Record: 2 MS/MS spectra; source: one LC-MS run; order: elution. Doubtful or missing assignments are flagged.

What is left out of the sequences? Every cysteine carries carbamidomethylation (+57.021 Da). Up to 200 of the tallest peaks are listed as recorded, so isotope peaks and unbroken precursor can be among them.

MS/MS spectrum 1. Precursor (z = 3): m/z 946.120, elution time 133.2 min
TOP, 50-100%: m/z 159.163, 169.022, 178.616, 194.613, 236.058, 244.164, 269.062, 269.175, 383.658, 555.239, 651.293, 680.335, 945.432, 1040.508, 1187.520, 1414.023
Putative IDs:
  NVHDLTPPSASDISTIM(ox)YTSGTTGEPK as its M+1 isotope | 60%
Peak assignments: 244.164 (y2); 1040.508 (y10); 1187.520 (y11); 680.335 (b6); 555.239 (PPSASD internal)

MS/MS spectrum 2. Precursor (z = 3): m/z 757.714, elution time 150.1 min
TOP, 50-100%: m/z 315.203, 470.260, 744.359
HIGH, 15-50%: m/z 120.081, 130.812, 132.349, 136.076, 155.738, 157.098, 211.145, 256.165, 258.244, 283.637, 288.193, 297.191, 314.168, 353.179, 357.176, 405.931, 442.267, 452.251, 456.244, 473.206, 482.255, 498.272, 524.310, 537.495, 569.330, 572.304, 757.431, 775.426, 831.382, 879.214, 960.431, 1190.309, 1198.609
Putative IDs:
  LGINPIVM(ox)SAGELESGN(deam)AGEPAK | 90%
Share of listed intensity explained: 28%
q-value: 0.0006
Order taken from the database: L1-E12, G16-N17, A18-E20, P21-K23
Peak assignments: 315.203 (y3); 572.304 (y6); 744.359 (y8); 831.382 (y9); 960.431 (y10); 1198.609 (b12); 297.191 (y3-H2O)

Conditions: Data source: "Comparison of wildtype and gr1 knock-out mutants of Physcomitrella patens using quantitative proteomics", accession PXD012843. The sample is from Physcomitrium patens. Conditions of this sample: material: protonema; treatment: high light; time: 1 h; mixed genotypes: wild type background (plastid roGFP2 sensor line) and gr1 knockout. Peptides were produced with trypsin as the protease. For these measurements the instrument was Q Exactive and fragmentation was done by HCD.